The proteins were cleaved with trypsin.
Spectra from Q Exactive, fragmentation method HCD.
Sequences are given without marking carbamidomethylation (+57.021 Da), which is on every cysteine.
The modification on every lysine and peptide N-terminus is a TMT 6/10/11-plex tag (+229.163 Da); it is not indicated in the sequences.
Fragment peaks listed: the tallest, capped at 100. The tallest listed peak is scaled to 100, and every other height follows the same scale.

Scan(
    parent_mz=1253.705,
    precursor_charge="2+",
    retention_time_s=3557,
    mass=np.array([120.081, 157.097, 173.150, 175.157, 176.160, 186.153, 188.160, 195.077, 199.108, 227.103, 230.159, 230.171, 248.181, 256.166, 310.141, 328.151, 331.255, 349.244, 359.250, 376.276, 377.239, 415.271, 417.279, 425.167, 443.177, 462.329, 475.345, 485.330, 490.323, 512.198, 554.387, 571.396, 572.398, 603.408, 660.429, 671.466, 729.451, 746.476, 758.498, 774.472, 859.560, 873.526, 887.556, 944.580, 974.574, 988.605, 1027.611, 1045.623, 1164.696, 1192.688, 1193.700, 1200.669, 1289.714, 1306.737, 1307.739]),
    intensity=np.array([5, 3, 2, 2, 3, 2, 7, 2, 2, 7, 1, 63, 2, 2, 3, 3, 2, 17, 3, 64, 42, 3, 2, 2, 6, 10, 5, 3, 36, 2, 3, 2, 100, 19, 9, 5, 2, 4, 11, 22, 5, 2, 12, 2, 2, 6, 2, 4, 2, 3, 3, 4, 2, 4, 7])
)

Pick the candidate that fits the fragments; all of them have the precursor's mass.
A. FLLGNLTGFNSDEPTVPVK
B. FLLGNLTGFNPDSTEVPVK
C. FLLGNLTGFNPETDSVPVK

C.

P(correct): 0.99
Labelled peaks: 572.398 -> y3, 376.276 -> y1, 230.171 -> cleaved tag, 377.239 -> b1, 490.323 -> b2, 774.472 -> b5, 603.408 -> b3, 349.244 -> a1, 887.556 -> b6, 758.498 -> y5, 462.329 -> a2, 660.429 -> b4, 1307.739 -> b10 M+1, 227.103 -> int. PE, 443.177 -> int. PETD, 988.605 -> b7, 475.345 -> y2, 120.081 -> imm(F), 859.560 -> a6, 671.466 -> y4, 1306.737 -> b10, 746.476 -> a5, 1045.623 -> b8, 1200.669 -> y9, 1193.700 -> b9 M+1, 359.250 -> y1-17, 554.387 -> y3-18, 328.151 -> int. PET, 310.141 -> int. PET-18, 1192.688 -> b9, 1164.696 -> a9, 873.526 -> y6, 974.574 -> y7, 1027.611 -> b8-18, 1289.714 -> b10-17, 199.108 -> int. PE-28